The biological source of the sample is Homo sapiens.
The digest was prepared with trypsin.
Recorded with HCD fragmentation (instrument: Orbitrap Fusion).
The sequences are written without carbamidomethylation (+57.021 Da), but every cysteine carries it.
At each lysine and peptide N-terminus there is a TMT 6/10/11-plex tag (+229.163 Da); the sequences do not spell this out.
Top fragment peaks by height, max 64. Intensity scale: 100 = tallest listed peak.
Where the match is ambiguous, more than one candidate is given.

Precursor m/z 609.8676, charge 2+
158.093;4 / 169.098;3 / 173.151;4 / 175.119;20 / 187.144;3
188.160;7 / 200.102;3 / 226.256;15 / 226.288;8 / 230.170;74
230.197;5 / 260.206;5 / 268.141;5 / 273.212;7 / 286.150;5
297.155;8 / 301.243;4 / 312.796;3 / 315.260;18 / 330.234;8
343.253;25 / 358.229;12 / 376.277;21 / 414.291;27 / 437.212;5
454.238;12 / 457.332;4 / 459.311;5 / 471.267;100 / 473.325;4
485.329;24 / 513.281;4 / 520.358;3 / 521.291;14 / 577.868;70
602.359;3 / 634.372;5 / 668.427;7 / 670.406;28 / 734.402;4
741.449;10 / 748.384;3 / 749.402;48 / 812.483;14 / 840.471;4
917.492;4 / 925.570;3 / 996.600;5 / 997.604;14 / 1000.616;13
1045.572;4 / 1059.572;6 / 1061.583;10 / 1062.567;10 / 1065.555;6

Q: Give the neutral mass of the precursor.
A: By the relation M = (m/z − 1.00728) × 2, M is 1217.721 Da.

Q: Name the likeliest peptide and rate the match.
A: IAAPNM[Oxidation]K, 0.90

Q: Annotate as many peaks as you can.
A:
376.277,y(1)
734.402,y(4)
343.253,b(1)
414.291,b(2)
485.329,b(3)
459.311,y(2)-CH4SO
670.406,y(4)-CH4SO
741.449,y(5)-CH4SO
812.483,y(6)-CH4SO
315.260,a(1)
457.332,a(3)
577.868,precursor-CH4SO^2
230.170,tag ion